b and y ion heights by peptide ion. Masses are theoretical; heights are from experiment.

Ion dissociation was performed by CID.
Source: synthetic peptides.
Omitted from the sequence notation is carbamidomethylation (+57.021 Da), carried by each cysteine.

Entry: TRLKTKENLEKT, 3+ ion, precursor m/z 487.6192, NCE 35
248.160:50 = y2+; 258.156:50 = b2+; 300.695:20 = b5++; 364.742:230 = b6++;
371.240:20 = b3+; 429.264:40 = b7++; 431.237:30 = y7++; 481.761:809 = y8++;
499.335:80 = b4+; 542.827:110 = b9++; 600.383:30 = b5+; 602.351:10 = y10++;
604.330:20 = y5+; 607.349:999 = b10++; 671.396:569 = b11++; 680.401:120 = y11++;
728.478:20 = b6+; 733.373:70 = y6+

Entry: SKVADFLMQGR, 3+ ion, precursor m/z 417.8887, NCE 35
158.105:20 = b3++; 175.119:50 = y1+; 180.603:20 = y3++; 216.134:70 = b2+;
232.140:170 = y2+; 246.123:290 = y4++; 251.137:10 = b5++; 302.665:240 = y5++;
315.203:30 = b3+; 324.671:70 = b6++; 360.199:549 = y3+; 376.200:50 = y6++;
381.213:919 = b7++; 386.240:60 = b4+; 433.713:30 = y7++; 446.733:270 = b8++;
469.232:10 = y8++; 491.239:999 = y4+; 501.267:70 = b5+; 510.763:100 = b9++;
518.766:140 = y9++; 539.273:10 = b10++; 582.813:20 = y10++; 604.324:70 = y5+;
648.335:270 = b6+; 761.419:190 = b7+; 892.460:20 = b8+

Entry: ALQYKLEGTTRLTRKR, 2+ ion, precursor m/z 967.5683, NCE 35
544.836:24 = y9++; 560.363:171 = y4+; 673.447:24 = y5+; 717.429:49 = b6+;
816.465:171 = b14++; 829.548:24 = y6+; 846.472:244 = b7+; 880.513:999 = b15++;
903.493:24 = b8+; 930.596:24 = y7+; 1088.665:171 = y9+; 1261.690:49 = b11+;
1760.018:24 = b15+

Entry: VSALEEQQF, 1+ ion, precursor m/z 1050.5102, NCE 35
422.203:50 = y3+; 500.271:50 = b5+; 551.246:40 = y4+; 629.314:120 = b6+;
680.289:70 = y5+; 757.373:410 = b7+; 793.373:100 = y6+; 864.410:140 = y7+;
885.431:999 = b8+; 951.442:20 = y8+

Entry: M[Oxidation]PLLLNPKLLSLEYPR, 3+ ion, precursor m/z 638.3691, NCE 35
245.095:58 = b2+; 272.172:87 = y2+; 339.184:29 = y5++; 358.180:101 = b3+;
435.235:188 = y3+; 462.273:29 = b8++; 471.264:116 = b4+; 495.785:14 = y8++;
518.815:87 = b9++; 559.832:43 = y9++; 564.278:232 = y4+; 575.357:43 = b10++;
584.348:87 = b5+; 608.358:145 = y10++; 618.873:58 = b11++; 665.380:130 = y11++;
675.415:29 = b12++; 677.362:145 = y5+; 698.391:101 = b6+; 721.922:999 = y12++;
739.936:43 = b13++; 764.394:391 = y6+; 778.464:637 = y13++; 795.443:14 = b7+;
821.468:14 = b14++; 835.006:565 = y14++; 877.478:261 = y7+; 883.532:348 = y15++;
923.538:43 = b8+; 990.562:174 = y8+; 1215.710:29 = y10+

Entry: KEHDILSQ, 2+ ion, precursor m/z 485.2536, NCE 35
147.076:216 = y1+; 234.108:702 = y2+; 258.145:40 = b2+; 347.193:257 = y3+;
356.685:13 = y6++; 368.703:67 = b6++; 395.204:189 = b3+; 412.219:175 = b7++;
421.206:27 = y7++; 460.277:149 = y4+; 510.231:203 = b4+; 575.304:67 = y5+;
623.315:459 = b5+; 712.362:108 = y6+; 736.399:999 = b6+; 823.431:716 = b7+;
841.405:27 = y7+

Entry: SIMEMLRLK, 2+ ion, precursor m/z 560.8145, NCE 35
201.123:90 = b2+; 260.197:40 = y2+; 330.715:20 = y5++; 332.164:30 = b3+;
395.236:20 = y6++; 416.298:150 = y3+; 431.220:20 = b7++; 461.206:999 = b4+;
517.298:60 = y8++; 529.382:220 = y4+; 592.247:20 = b5+; 660.423:360 = y5+;
789.465:390 = y6+; 861.432:140 = b7+; 920.506:559 = y7+; 974.516:150 = b8+

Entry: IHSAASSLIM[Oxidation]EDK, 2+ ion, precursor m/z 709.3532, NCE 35
251.150:287 = b2+; 262.140:27 = y2+; 338.182:68 = b3+; 391.182:41 = y3+;
409.219:27 = b4+; 480.257:96 = b5+; 538.218:82 = y4+; 567.289:41 = b6+;
636.300:27 = b12++; 651.302:68 = y5+; 652.811:342 = y12++; 654.321:27 = b7+;
764.386:41 = y6+; 767.405:55 = b8+; 851.418:110 = y7+; 880.489:96 = b9+;
938.450:246 = y8+; 1009.487:178 = y9+; 1027.524:41 = b10+; 1080.524:274 = y10+;
1156.567:41 = b11+; 1167.556:999 = y11+; 1271.594:41 = b12+

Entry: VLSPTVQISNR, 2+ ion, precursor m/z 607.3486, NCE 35
175.119:30 = y1+; 213.160:90 = b2+; 289.162:60 = y2+; 300.192:130 = b3+;
358.706:20 = y6++; 376.194:110 = y3+; 397.245:10 = b4+; 409.230:30 = y7++;
457.756:669 = y8++; 489.278:110 = y4+; 498.292:40 = b5+; 501.272:999 = y9++;
557.814:70 = y10++; 597.361:310 = b6+; 617.337:150 = y5+; 716.405:50 = y6+;
725.419:60 = b7+; 817.453:30 = y7+; 838.503:40 = b8+; 914.505:340 = y8+;
925.535:40 = b9+; 1001.537:310 = y9+; 1039.578:30 = b10+

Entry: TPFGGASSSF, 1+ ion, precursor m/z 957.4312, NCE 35
340.150:41 = y3+; 346.176:82 = b3+; 403.198:110 = b4+; 427.182:110 = y4+;
460.219:164 = b5+; 498.219:55 = y5+; 531.256:917 = b6+; 555.241:370 = y6+;
612.262:753 = y7+; 618.288:370 = b7+; 705.320:821 = b8+; 759.331:999 = y8+;
792.352:958 = b9+; 856.384:575 = y9+

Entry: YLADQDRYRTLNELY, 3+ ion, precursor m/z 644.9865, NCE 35
277.155:33 = b2+; 698.354:33 = b11++; 755.376:50 = b12++; 793.384:33 = y12++;
819.897:782 = b13++; 828.902:383 = y13++; 876.439:999 = b14++; 885.444:17 = y14++